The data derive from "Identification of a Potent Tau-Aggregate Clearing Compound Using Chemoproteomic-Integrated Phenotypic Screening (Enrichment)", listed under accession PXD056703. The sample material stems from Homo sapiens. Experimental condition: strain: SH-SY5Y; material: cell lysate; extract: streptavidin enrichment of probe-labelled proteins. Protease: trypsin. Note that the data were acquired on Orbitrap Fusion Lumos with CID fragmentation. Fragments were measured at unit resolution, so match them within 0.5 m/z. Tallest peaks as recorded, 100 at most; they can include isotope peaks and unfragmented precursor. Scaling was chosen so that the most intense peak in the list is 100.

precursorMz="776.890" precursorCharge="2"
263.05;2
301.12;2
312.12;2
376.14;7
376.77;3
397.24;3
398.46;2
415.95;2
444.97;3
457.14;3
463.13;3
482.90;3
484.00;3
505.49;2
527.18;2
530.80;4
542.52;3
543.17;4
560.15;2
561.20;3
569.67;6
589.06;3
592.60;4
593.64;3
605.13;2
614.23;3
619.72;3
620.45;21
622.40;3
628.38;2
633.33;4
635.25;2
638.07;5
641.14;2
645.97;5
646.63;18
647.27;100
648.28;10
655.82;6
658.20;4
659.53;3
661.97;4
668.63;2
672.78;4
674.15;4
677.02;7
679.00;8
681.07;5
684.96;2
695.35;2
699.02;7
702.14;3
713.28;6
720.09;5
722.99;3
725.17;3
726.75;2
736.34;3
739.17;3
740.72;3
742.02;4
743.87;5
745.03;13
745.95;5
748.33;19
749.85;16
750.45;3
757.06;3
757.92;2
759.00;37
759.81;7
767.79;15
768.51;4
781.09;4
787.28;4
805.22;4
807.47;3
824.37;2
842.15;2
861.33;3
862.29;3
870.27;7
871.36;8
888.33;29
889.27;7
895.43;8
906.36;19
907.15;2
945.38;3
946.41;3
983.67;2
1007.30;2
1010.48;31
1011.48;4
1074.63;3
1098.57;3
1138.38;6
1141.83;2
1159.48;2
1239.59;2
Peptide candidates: {"LEATQDM[Oxidation]TPSSK[TMT6plex]": "99%"}
Explained intensity: 49%
Bond coverage: 8 of 11
From protein: Microtubule-associated protein 2 (MAP2, P11137)
Position in protein: 1072-1083
Taxon: Homo sapiens
Precursor neutral mass: 1551.765 Da
Peak identities:
mz,ion
376.14,y1
463.13,y2
647.27,y4
748.33,y5
895.43,y6
1010.48,y7
1138.38,y8
1239.59,y9
620.45,y9++
543.17,b5
658.20,b6
805.22,b7
906.36,b8
646.63,y10-H2O++
397.24,b4-H2O
641.14,b6-NH3
787.28,b7-H2O
888.33,b8-H2O
1159.48,b11-H2O
767.79,parent-H2O++
648.28,y4 isotope
1011.48,y7 isotope